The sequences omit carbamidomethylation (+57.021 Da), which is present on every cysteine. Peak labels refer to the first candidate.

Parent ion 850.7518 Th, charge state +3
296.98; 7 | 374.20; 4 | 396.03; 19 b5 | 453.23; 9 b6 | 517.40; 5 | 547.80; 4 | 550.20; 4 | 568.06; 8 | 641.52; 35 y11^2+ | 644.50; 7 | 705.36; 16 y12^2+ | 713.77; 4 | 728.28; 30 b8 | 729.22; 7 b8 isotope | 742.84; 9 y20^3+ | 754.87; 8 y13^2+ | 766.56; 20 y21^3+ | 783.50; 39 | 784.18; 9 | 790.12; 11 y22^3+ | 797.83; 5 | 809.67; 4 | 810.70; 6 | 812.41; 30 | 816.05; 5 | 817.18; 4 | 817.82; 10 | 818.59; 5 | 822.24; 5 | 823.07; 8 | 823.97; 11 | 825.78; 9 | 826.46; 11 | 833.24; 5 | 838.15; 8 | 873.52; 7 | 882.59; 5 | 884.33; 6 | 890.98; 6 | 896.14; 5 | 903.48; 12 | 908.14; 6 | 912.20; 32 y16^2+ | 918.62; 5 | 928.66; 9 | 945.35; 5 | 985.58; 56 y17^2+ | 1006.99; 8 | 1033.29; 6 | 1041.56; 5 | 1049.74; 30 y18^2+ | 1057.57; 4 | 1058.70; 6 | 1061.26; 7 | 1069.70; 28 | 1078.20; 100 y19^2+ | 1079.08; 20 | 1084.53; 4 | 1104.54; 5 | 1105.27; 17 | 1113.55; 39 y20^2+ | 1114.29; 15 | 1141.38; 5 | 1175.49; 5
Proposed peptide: [Gln->pyro-Glu]-QAAAAGQFLSNVQFTHAFSSDLTR
Match confidence: high, 99%
Modifications: cyclisation to pyroglutamate on the N-terminus
Calculated mass: 2549.2299 Da
Precursor error: +1.4 ppm
Protein match: Fructose-2,6-bisphosphatase TIGAR (Tigar, Q8BZA9)
Protein's organism: Mus musculus
Precursor neutral mass: 2549.234 Da

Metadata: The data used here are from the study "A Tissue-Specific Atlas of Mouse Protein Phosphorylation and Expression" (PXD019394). The specimen is from Mus musculus. Sample details: run type: fraction series; material: testis; extract: phosphopeptides, SCX-IMAC enrichment; fraction: 10. The peptides come from proteins digested with trypsin. Fragmentation: CID; instrument: LTQ Orbitrap. Low-resolution MS/MS; allow 0.5 m/z on fragment masses.